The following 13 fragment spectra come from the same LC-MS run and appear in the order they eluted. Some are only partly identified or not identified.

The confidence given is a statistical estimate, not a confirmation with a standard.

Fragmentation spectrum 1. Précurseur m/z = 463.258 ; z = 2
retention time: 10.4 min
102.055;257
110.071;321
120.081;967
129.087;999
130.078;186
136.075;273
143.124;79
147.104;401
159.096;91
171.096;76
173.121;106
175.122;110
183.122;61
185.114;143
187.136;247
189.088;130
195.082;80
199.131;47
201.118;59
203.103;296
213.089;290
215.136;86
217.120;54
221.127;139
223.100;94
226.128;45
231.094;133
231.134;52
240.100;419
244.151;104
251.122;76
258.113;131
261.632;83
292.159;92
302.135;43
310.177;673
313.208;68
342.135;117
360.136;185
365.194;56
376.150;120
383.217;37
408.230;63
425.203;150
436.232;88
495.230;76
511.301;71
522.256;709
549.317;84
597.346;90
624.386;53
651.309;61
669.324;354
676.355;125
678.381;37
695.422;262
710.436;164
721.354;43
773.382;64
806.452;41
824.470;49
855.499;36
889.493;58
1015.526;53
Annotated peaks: y4 at 511.301 | y5 +I at 624.386 | y6 +A at 695.422 | y7 +E at 824.470 | b2 +TE at 231.094 | b3 +A at 302.135 | y7-H2O at 806.452 | b2-H2O at 213.089 | a2 at 203.103 | Imm-E at 102.055 | Imm-H at 110.071
Rank 1: TEAINHIK
Match probability: 65%

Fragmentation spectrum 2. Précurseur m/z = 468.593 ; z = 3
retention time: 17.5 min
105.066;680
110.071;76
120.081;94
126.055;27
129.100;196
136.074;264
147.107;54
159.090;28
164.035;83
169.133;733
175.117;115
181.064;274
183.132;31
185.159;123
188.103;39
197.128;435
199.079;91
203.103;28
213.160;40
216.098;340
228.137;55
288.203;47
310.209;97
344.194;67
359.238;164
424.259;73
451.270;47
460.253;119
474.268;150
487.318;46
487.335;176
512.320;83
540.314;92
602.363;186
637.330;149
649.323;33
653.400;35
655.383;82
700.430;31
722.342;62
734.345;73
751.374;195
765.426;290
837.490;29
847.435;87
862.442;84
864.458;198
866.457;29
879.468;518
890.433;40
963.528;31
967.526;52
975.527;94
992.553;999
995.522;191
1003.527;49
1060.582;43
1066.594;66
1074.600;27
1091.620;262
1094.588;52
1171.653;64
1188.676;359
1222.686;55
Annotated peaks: y4 at 487.335 | y5 +D at 602.363 | y6 +Y at 765.426 | y7 +N at 879.468 | y8 +L at 992.553 | y9 +V at 1091.620 | y10 +P at 1188.676 | b2 +SQ at 216.098 | y7-NH3 at 862.442 | y8-NH3 at 975.527 | y9-NH3 at 1074.600 | y10-NH3 at 1171.653 | a2 at 188.103 | int. PVLN at 424.259 | Imm-Y at 136.074
Rank 1: SQPVLNYDALRK
Match probability: 99%
Order taken from the database: S1-Q2, A9-K12

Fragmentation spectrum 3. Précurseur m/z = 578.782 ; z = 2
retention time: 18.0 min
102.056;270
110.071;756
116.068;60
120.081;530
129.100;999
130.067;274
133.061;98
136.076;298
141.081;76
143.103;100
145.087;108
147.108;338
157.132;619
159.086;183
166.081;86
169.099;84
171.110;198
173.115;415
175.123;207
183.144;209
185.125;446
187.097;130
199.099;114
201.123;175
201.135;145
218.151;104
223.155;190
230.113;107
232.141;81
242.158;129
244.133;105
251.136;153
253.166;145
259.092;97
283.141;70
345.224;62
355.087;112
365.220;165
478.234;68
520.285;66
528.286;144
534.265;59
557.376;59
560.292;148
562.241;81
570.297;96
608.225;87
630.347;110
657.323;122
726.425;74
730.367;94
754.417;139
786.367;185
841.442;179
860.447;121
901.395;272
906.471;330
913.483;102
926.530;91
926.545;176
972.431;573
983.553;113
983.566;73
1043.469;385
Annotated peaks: y2 +AK at 218.151 | y3 +F at 365.220 | y4 +Y at 528.286 | y5 +E at 657.323 | y6 +E at 786.367 | y7 +D at 901.395 | y8 +A at 972.431 | y9 +A at 1043.469 | y2-NH3 at 201.123 | a2 at 157.132 | Imm-E at 102.056 | Imm-F at 120.081 | Imm-Y at 136.076
Rank 1: LAADEEYFAK
Match probability: 99%
Order taken from the database: A9-K10

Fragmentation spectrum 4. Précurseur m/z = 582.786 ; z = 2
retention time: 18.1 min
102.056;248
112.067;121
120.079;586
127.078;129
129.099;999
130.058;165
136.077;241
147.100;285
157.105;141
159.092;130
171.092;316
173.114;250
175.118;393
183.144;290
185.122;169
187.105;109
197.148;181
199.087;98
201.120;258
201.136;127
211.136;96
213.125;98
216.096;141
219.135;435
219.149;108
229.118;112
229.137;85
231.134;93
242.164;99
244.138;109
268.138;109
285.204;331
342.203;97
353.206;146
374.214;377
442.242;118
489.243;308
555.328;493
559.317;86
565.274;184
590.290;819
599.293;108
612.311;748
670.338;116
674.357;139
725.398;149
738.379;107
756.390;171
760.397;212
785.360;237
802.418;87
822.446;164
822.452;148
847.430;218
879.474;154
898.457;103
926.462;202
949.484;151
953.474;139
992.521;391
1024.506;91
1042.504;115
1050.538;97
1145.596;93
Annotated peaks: y1 +R at 175.118 | y5 at 559.317 | y6 +D at 674.357 | y7 +Q at 802.418 | y8 +F at 949.484 | b2 +TN at 216.096 | Imm-E at 102.056 | Imm-F at 120.079
Rank 1: TNFQDLEAAR
Match probability: 75%

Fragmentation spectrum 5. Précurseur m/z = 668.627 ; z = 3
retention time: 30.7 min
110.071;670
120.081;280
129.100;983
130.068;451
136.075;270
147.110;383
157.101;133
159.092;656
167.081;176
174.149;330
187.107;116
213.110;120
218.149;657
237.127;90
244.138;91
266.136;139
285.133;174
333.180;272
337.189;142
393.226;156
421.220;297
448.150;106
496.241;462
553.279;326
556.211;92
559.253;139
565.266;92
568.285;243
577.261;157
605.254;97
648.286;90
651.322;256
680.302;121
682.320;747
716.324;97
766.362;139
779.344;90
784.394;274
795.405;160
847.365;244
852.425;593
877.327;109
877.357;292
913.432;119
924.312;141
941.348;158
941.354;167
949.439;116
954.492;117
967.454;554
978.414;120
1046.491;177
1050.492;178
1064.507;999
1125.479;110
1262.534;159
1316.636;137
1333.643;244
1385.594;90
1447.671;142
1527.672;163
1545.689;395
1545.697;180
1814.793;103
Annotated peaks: y2 +AK at 218.149 | y3 +D at 333.180 | y4 +Y at 496.241 | y5 +W at 682.320 | y6 +L at 795.405 | y7 +G at 852.425 | b8 at 941.354 | y8-NH3 at 949.439 | y9-NH3 at 1046.491 | b2-H2O at 167.081 | b6-CH4SO at 648.286 | b8-CH4SO at 877.357 | int. PNGLW at 568.285 | Imm-H at 110.071 | Imm-Y at 136.075 | Imm-W at 159.092
Rank 1: PSHGWM[+15.9949]NDPNGLWYDAK
Match probability: 85%
Order taken from the database: P1-D8, P9-N10, A16-K17

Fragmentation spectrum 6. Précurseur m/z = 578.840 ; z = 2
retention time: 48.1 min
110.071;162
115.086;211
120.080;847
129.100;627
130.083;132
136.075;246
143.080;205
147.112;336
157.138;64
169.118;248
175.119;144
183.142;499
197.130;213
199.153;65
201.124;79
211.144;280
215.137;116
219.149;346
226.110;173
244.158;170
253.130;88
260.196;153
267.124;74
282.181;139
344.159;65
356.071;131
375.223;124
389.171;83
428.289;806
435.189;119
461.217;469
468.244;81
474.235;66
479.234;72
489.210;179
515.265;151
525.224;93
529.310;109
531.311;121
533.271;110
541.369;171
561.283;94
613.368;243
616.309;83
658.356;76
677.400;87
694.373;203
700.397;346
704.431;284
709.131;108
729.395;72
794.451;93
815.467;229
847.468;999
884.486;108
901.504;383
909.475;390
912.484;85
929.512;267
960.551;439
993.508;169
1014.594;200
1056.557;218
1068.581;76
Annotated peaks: y1 +K at 147.112 | y2 +L at 260.196 | y4 +PA at 428.289 | y5 +L at 541.369 | y6 +Y at 704.431 | y8 +S[-18.0106]Q at 901.504 | y9 +L at 1014.594 | b2 +AA at 143.080 | b6 at 616.309 | b7 +L at 729.395 | y7-NH3 at 815.467 | y8-NH3 at 884.486 | a2 at 115.086 | int. LPA at 282.181 | int. LS[-18.0106]QY at 474.235 | Imm-Y at 136.075
Rank 1: AALS[-18.0106]QYLPALK
Match probability: 90%
Order taken from the database: S4-Q5, P8-A9

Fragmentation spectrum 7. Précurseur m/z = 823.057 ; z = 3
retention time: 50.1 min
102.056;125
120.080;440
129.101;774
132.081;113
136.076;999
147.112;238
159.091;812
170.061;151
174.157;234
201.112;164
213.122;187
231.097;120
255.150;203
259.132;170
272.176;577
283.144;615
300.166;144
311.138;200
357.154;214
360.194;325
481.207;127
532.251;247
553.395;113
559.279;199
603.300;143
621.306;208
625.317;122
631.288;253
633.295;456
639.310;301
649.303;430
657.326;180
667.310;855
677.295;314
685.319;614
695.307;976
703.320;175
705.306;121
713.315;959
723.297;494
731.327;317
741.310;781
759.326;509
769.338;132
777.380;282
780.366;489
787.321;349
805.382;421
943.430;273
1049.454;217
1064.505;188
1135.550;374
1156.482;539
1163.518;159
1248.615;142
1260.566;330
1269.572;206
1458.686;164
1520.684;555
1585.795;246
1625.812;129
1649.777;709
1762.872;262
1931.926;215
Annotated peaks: y4 at 360.194 | y6 +GD at 532.251 | y7 +T at 633.295 | y8 +F at 780.366 | y9 +Y at 943.430 | y11 +GY at 1163.518 | y12 +P at 1260.566 | y14 +PY at 1520.684 | b2 +YF at 311.138 | b9^2+ at 603.300 | y13-H2O^2+ at 703.320 | a2 at 283.144 | int. YPGY at 481.207 | Imm-E at 102.056 | Imm-F at 120.080 | Imm-Y at 136.076
Rank 1: YFETYLKPYPGYYFTGDGAGR at M+2
Match probability: 90%
Order taken from the database: Y1-F2, E3-K7, P8-Y9, G11-Y12, G16-D17, G18-R21

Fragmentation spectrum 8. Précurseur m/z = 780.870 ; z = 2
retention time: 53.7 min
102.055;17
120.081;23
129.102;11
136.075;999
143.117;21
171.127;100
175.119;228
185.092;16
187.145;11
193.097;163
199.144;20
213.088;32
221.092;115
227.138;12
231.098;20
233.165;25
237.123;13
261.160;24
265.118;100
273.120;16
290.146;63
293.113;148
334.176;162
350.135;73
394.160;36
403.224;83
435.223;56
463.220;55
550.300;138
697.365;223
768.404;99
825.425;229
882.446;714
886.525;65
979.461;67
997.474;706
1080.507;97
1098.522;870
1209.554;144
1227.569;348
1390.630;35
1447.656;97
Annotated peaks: y1 +R at 175.119 | y2 +D at 290.146 | y4 +FL at 550.300 | y5 +F at 697.365 | y6 +A at 768.404 | y7 +G at 825.425 | y8 +G at 882.446 | y9 +N[+0.9840] at 997.474 | y10 +T at 1098.522 | y11 +E at 1227.569 | y12 +Y at 1390.630 | y13 +G at 1447.656 | b3 +LGY at 334.176 | b4 +E at 463.220 | y2-NH3 at 273.120 | y9-H2O at 979.461 | y10-H2O at 1080.507 | y11-H2O at 1209.554 | a2 at 143.117 | a4 at 435.223 | int. GY-CO at 193.097 | int. ET-H2O at 213.088 | int. GY at 221.092 | int. ET at 231.098 | int. FL-CO at 233.165 | int. FL at 261.160 | int. YE-CO at 265.118 | int. YE at 293.113 | int. GYE at 350.135 | int. YET at 394.160 | Imm-E at 102.055 | Imm-F at 120.081 | Imm-Y at 136.075
Rank 1: LGYETN[+0.9840]GGAFFLDR
Match probability: 99%
Order taken from the database: F11-L12

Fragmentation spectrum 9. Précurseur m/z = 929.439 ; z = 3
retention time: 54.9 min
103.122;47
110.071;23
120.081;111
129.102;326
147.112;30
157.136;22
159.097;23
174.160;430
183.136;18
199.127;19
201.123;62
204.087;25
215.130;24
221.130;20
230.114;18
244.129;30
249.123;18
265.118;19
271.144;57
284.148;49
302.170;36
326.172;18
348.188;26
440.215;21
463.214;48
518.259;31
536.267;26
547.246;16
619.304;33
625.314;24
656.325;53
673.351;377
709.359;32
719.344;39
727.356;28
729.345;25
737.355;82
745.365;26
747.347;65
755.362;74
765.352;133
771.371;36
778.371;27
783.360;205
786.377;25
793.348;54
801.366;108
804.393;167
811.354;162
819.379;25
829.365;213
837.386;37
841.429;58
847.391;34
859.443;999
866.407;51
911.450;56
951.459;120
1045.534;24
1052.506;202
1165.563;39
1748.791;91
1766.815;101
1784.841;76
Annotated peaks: y1 +K at 147.112 | y3 +NS at 348.188 | y4 +D at 463.214 | y6 +PL at 673.351 | y7 +M at 804.393 | y8 +F at 951.459 | y9 +T at 1052.506 | b2 +TV at 201.123 | b3 +T at 302.170 | b5 +YA at 536.267 | y1-H2O at 129.102 | y6-NH3 at 656.325 | y7-H2O at 786.377 | b5-H2O at 518.259 | b6-H2O at 619.304 | int. PLD at 326.172 | int. PLDN at 440.215 | Imm-F at 120.081
Rank 1: TVTYATQTSSGSFSDSITFMPLDNSK at M+1
Match probability: 90%
Order taken from the database: T1-V2, Y4-A5, T6-I17, P21-L22, N24-S25

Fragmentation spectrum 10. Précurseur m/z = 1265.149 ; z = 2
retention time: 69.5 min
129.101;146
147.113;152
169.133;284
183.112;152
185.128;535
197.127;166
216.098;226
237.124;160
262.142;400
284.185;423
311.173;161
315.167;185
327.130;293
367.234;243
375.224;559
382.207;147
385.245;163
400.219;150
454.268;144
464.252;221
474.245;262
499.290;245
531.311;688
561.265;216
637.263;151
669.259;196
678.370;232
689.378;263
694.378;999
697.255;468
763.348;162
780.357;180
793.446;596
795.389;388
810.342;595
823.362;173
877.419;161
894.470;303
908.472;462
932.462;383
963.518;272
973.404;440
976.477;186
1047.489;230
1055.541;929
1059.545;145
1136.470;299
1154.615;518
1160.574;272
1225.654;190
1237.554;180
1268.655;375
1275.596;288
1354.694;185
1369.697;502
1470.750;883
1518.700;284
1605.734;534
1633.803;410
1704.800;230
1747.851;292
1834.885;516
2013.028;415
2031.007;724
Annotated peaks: y1 +K at 147.113 | y2 +D at 262.142 | y3 +I at 375.224 | y5 +GV at 531.311 | y6 +Y at 694.378 | y7 +V at 793.446 | y8 +D at 908.472 | y9 +F at 1055.541 | y10 +V at 1154.615 | y11 +N at 1268.655 | y12 +T at 1369.697 | y13 +T at 1470.750 | y14 +Y at 1633.803 | y15 +N at 1747.851 | y16 +S at 1834.885 | y18 +PV at 2031.007 | b2 +LA at 185.128 | b4 +VT at 385.245 | b5 +N at 499.290 | b10 at 1059.545 | y1-H2O at 129.101 | b4-H2O at 367.234 | int. PV-CO at 169.133 | int. PV at 197.127 | int. TN at 216.098 | int. NPV at 311.173 | int. VTN at 315.167 | int. PVSNY at 561.265
Rank 1: LAVTNPVSNYTTNVFDVYGVIDK
Match probability: 99%
Order taken from the database: L1-A2, V3-T4, P6-V7, G19-V20

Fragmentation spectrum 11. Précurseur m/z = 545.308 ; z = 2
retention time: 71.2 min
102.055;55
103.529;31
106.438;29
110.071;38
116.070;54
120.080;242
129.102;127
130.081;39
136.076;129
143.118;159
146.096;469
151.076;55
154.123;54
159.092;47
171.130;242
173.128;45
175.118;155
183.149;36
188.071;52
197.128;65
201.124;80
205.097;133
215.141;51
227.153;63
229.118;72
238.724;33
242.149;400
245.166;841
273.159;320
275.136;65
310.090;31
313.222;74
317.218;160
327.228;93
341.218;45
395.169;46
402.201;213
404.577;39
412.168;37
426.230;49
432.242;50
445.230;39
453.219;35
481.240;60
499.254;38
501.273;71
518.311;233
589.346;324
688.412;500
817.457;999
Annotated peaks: y1 +R at 175.118 | y4 +PVF at 518.311 | y5 +A at 589.346 | y6 +V at 688.412 | y7 +E at 817.457 | b2 +[+26.0157]-VF at 273.159 | b3 +E at 402.201 | b4 +V at 501.273 | a2 at 245.166 | int. PV at 197.128 | int. EV-CO at 201.124 | int. EV at 229.118 | Imm-E at 102.055 | Imm-F at 120.080
Rank 1: [+26.0157]-VFEVAPVFR
Match probability: 85%
Order taken from the database: V1-F2, P6-F8

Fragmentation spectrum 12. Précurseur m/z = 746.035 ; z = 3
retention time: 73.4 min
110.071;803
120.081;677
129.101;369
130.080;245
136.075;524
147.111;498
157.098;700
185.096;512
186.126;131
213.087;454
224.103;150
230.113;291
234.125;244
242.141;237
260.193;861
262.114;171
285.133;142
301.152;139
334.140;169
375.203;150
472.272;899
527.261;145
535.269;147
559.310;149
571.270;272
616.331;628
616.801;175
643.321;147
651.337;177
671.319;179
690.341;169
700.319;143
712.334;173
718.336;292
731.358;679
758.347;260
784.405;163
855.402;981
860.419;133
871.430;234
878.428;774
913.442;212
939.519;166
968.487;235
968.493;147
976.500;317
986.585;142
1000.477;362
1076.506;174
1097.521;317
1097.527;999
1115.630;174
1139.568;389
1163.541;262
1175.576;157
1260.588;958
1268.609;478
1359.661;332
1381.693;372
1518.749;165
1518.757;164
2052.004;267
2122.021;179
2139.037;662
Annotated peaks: y1 +K at 147.111 | y2 +I at 260.193 | y4 +PD at 472.272 | y5 +S at 559.310 | y6 +G at 616.331 | y9 +VFN at 976.500 | y10 +Y at 1139.568 | y11 +E at 1268.609 | y12 +L at 1381.693 | y13 +H at 1518.757 | y18 at 2052.004 | y19 +S at 2139.037 | b6 at 571.270 | b7 +F at 718.336 | b8 +H at 855.402 | b9 +L at 968.487 | b10 +E at 1097.527 | b11 +Y at 1260.588 | b12 +V at 1359.661 | y1-H2O at 129.101 | y8-NH3 at 860.419 | y19-NH3 at 2122.021 | b3-H2O at 224.103 | b7-H2O at 700.319 | b12-H2O^2+ at 671.319 | a2 at 157.098 | a7 at 690.341 | int. PD at 213.087 | int. FH at 285.133 | int. LEFH at 527.261 | Imm-H at 110.071 | Imm-F at 120.081 | Imm-Y at 136.075
Rank 1: PSGSLEFHLEYVFNGSPDIK
Match probability: 99%
Order taken from the database: G3-E6, F13-N14, P17-D18

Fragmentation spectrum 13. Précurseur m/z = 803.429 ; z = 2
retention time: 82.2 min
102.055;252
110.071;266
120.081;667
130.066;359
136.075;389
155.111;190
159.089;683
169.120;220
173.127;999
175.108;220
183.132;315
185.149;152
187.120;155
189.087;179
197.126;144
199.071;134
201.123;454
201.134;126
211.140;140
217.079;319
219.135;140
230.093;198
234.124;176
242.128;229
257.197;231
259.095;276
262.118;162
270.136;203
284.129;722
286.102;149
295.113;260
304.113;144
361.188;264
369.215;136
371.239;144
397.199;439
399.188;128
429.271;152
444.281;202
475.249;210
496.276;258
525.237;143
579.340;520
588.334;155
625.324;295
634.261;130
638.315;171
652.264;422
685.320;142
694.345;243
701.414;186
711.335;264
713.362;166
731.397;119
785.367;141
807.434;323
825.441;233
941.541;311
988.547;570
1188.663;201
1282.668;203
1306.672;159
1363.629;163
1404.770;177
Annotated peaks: y4 at 475.249 | y5 +I at 588.334 | y6 +L at 701.414 | y8 +WT at 988.547 | y10 +SL at 1188.663 | b2 +SI at 201.123 | b4-H2O at 399.188 | a2 at 173.127 | int. SES-H2O at 286.102 | int. SES at 304.113 | Imm-E at 102.055 | Imm-W at 159.089
Rank 1: SISESLWTLINDVK at M+1
Match probability: 75%

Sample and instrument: Proteolysis was carried out with trypsin.